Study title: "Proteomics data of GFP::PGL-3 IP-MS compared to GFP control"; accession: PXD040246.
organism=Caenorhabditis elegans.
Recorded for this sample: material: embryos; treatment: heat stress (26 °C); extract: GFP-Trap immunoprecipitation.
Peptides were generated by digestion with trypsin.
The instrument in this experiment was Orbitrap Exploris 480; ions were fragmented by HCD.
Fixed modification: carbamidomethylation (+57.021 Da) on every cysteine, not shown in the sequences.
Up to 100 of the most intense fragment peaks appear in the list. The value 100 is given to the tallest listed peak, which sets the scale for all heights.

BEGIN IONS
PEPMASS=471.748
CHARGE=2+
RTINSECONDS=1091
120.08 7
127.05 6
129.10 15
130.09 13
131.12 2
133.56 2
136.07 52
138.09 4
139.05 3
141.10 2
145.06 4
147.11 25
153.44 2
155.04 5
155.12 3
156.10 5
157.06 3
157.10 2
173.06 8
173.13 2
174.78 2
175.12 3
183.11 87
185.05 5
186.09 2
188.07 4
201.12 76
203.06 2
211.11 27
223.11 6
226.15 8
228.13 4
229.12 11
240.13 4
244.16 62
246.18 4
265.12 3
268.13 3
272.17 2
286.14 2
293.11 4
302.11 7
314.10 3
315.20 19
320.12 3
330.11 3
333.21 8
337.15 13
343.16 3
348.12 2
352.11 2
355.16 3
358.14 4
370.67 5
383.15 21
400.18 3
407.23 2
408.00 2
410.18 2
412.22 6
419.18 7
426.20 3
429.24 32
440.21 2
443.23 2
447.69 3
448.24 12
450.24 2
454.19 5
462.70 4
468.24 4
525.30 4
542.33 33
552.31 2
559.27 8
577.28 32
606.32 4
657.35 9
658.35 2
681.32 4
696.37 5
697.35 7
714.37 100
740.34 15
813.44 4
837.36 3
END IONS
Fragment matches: {"y1": 147.11, "y2": 244.16, "y3": 315.20, "y4": 429.24, "y5": 542.33, "y6": 657.35, "y7": 714.37, "y8": 813.44, "y8^2": 407.23, "b2": 229.12, "b3": 286.14, "y1-H2O": 129.10, "y1-NH3": 130.09, "y2-H2O": 226.15, "y4-NH3": 412.22, "y5-NH3": 525.30, "y7-H2O": 696.37, "y7-NH3": 697.35, "b2-H2O": 211.11, "b3-H2O": 268.13, "b4-H2O": 383.15, "b7-H2O": 681.32, "a2": 201.12, "int. GD-CO": 145.06, "int. VG": 157.10, "int. GD": 173.06, "int. NA": 186.09, "int. IN": 228.13, "int. DIN": 343.16, "int. GDIN": 400.18}
Assignment: EVGDINAPK (99%)
Elemental formula: C40H67N11O15
Calculated monoisotopic mass: 941.4818 Da
Bonds covered: 8 of 8
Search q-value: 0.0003
Protein's organism: Caenorhabditis elegans
Observed mass: 941.481 Da